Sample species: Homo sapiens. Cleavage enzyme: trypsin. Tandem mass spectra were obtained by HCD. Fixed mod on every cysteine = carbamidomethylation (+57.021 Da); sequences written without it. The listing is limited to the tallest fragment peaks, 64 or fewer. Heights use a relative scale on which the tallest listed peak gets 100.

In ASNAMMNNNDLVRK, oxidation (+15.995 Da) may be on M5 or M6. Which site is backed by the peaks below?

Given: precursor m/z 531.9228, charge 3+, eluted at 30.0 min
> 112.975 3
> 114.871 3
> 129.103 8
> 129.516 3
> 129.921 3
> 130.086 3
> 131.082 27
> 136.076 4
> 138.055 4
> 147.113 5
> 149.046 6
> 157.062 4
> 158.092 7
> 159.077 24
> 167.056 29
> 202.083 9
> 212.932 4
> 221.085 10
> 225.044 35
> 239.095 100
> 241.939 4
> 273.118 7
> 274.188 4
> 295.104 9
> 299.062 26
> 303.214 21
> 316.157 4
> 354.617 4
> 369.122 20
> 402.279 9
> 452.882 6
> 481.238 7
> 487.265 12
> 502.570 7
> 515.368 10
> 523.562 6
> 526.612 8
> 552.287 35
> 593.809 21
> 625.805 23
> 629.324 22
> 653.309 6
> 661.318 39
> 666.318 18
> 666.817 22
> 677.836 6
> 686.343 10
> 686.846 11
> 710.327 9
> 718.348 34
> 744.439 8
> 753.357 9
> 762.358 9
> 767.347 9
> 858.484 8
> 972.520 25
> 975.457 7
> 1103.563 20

Placement on M5 fits y9++ at 552.287 and y9 at 1103.563; placement on M6 does not. M5 carries the modification: ASNAM[Oxidation]MNNNDLVRK.

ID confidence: near certain
Annotated peaks:
* 129.103 = y1-H2O
* 130.086 = y1-NH3
* 131.082 = a2
* 147.113 = y1
* 159.077 = b2
* 273.118 = b3
* 303.214 = y2
* 402.279 = y3
* 515.368 = y4
* 552.287 = y9++
* 625.805 = y10++
* 629.324 = y11-CH4SO++
* 661.318 = y11++
* 686.343 = y12-CH4SO++
* 686.846 = y12-CH4SO++ isotope
* 718.348 = y12++
* 744.439 = y6
* 753.357 = y13-NH3++
* 858.484 = y7
* 972.520 = y8
* 1103.563 = y9